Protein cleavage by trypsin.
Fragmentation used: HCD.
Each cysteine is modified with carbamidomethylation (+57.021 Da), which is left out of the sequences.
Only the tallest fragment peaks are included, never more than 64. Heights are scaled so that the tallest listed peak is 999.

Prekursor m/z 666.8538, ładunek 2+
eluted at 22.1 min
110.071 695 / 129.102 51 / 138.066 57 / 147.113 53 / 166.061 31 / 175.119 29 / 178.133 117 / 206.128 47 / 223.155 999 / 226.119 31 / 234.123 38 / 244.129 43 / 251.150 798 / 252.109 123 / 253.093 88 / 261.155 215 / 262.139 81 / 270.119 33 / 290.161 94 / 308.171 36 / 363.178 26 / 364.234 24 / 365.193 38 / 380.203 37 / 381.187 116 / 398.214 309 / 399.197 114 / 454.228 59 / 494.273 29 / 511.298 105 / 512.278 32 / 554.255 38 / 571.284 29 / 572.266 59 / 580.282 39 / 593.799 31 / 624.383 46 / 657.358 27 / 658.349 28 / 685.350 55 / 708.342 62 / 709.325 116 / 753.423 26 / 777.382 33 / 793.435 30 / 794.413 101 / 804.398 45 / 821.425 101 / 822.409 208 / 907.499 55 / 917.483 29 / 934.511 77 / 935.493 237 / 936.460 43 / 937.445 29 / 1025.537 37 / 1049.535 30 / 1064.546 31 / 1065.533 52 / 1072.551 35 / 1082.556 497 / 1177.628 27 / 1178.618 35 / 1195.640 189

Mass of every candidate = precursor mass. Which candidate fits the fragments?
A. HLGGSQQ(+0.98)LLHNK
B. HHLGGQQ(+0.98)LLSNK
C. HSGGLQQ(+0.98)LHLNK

A.

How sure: very strong
Assigned peaks:
mz,ion
147.113,y1
261.155,y2
398.214,y3
511.298,y4
624.383,y5
753.423,y6
1025.537,y9
1082.556,y10
1195.640,y11
251.150,b2
308.171,b3
365.193,b4
580.282,b6
709.325,b7
822.409,b8
935.493,b9
1072.551,b10
593.799,b11 2+
129.102,y1-H2O
244.129,y2-NH3
380.203,y3-H2O
381.187,y3-NH3
494.273,y4-NH3
1064.546,y10-H2O
1065.533,y10-NH3
1177.628,y11-H2O
1178.618,y11-NH3
290.161,b3-H2O
804.398,b8-H2O
917.483,b9-H2O
223.155,a2
794.413,a8
907.499,a9
252.109,HN internal
364.234,LLH internal
110.071,imm(H)